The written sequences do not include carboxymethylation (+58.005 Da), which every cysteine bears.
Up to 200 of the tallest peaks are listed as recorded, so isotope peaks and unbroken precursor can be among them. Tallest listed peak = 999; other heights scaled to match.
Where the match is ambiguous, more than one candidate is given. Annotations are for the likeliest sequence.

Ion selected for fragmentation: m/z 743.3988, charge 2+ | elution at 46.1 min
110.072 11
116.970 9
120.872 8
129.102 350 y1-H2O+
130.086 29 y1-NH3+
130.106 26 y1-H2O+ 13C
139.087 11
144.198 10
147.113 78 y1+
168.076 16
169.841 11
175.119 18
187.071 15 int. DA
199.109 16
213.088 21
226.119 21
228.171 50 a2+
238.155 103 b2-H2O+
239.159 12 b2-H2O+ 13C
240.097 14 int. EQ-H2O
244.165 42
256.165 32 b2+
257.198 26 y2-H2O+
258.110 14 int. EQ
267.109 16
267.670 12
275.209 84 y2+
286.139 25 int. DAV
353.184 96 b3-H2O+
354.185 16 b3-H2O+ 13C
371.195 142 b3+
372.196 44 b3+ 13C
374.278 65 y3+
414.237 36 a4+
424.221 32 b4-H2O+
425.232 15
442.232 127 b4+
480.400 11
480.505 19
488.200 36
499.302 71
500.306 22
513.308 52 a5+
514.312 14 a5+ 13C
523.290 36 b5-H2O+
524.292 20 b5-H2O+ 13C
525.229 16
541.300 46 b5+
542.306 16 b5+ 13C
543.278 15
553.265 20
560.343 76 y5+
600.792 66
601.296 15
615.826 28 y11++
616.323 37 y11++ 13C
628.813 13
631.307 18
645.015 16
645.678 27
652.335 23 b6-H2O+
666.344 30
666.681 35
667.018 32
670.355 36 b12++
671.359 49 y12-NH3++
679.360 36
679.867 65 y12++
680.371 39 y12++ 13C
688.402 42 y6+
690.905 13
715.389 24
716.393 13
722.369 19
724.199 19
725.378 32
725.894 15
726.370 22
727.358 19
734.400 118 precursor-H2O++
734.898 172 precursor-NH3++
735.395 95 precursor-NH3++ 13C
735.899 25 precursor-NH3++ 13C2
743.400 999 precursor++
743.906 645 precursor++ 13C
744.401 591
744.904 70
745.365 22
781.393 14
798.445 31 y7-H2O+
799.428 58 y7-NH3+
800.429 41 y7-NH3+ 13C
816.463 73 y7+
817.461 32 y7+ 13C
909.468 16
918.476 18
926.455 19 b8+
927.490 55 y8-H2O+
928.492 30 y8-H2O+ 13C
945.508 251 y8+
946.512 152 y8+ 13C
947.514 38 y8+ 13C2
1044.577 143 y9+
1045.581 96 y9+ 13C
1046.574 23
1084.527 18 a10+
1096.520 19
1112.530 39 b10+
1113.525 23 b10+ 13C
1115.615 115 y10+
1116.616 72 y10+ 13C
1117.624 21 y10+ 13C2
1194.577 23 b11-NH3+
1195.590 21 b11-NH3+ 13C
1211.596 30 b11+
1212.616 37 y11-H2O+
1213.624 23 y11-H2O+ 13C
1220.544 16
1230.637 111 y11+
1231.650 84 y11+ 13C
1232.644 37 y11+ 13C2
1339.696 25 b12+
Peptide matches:
- [Formyl]-VKDAVEQQGEVKK 90%
Modified residues: formylation on the N-terminus | Mass error: -0.3 ppm | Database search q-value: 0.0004 | Observed mass: 1484.783 Da | Stretches of unproven order: G9-E10

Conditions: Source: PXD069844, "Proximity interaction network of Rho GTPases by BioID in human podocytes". In terms of species, the sample is from Homo sapiens. Digestion: trypsin. The data come from Orbitrap Fusion.